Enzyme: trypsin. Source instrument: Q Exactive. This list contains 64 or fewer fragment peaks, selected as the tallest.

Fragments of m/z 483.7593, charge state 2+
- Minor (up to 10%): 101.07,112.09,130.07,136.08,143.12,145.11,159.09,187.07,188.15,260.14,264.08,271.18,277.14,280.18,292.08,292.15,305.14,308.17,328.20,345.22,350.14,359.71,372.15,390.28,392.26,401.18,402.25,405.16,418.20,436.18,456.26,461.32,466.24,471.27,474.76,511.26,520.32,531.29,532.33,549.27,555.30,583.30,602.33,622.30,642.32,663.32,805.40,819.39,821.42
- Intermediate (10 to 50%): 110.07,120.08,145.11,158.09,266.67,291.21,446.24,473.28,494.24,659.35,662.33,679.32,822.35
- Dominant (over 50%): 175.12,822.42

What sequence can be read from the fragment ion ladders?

Precursor m/z = 483.7593, charge = 2+, neutral mass = 965.504 Da.

y series, read from the C-terminus, starting from water plus a proton (19.018):
y1 175.12: +156.10 = R
y3 345.22: +170.10 = a mass that would fit A + V, or G + L/I
y4 473.28: +128.06 = Q
y5 602.33: +129.05 = E
y6 659.35: +57.02 = G
Delta (MH+ - last y): 307.16 = Y with the terminal +144.10

Reading the b ions from the N-terminus, with a proton (1.007) as the start:
b1 308.17: +307.16 = Y with the terminal +144.10
b ion 494.24: +186.07 = a mass that would fit W, or A + D, or E + G
b ion 622.30: +128.06 = Q
b ion 679.32: +57.02 = G
Remainder from the last b ion to MH+ minus water: 269.18 = a mass that would fit L/I + R

Joining the ladders at b 679.32 and y 175.12: 113.08 = L/I

The sequence assigned to this spectrum is (+144.10)-YGEQGLR, and its computed mass is 965.505 Da. The steps do not tell L from I, so the letters chosen there are not shown by the ladders.

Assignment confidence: 99%
Marked peaks:
- 101.07: immonium Q
- 112.09: immonium R-NH3
- 136.08: immonium Y
- 145.11: whole tag
- 158.09: y1-NH3
- 175.12: y1
- 271.18: y2-NH3
- 280.18: a1
- 308.17: b1
- 328.20: y3-NH3
- 345.22: y3
- 372.15: int GEQG
- 456.26: y4-NH3
- 466.24: a3
- 473.28: y4
- 474.76: prec-H2O++
- 494.24: b3
- 602.33: y5
- 622.30: b4
- 642.32: y6-NH3
- 659.35: y6
- 679.32: b5